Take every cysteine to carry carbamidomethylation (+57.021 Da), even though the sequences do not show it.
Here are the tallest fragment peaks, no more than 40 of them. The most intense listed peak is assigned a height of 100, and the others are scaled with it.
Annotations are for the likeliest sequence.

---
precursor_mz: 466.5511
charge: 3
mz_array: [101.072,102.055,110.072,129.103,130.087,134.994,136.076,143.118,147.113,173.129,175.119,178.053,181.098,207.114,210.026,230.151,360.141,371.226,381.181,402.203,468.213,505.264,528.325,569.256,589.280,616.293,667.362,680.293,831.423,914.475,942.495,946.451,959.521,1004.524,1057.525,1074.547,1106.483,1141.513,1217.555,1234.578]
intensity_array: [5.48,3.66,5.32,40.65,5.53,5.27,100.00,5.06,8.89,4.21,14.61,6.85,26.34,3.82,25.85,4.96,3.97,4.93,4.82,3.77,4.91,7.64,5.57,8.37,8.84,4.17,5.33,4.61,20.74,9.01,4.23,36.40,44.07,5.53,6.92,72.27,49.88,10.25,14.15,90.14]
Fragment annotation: [(147.11, "y1 +K"), (528.33, "y4 +PQR"), (371.23, "y6++ +GR"), (959.52, "y8 +SM"), (1074.55, "y9 +D"), (1234.58, "y10 +C"), (129.10, "y1-H2O"), (130.09, "y1-NH3"), (942.50, "y8-NH3"), (1057.53, "y9-NH3"), (1217.56, "y10-NH3"), (101.07, "immonium Q"), (136.08, "immonium Y")]
Top candidate: YCDSMGRPQRK, probability 99%
Formula: C56H92N20O18S2 | Calculated mass: 1396.6340 Da | Mass error: -1.8 ppm | Share of listed intensity explained: 58% | Bond coverage: 6 of 10 | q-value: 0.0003 | Protein: DNA-directed RNA polymerases I, II, and III subunit RPABC1 (RPB5, P20434) | Location: 46-56 | Neutral mass: 1396.631 Da | Order not shown by the fragments: S4-M5, G6-R7, P8-R10

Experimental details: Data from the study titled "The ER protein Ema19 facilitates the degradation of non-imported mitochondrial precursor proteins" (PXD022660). The study's record names Chlamydomonas reinhardtii and Saccharomyces cerevisiae. The sample: material: cell lysate; medium: full medium with 2% glucose; extract: GFP-Trap co-immunoprecipitation, on-bead tryptic digest. Protease used: trypsin. Spectra were acquired on Q Exactive HF. Fragment peaks have been charge-reduced to 1+ wherever their charge could be determined.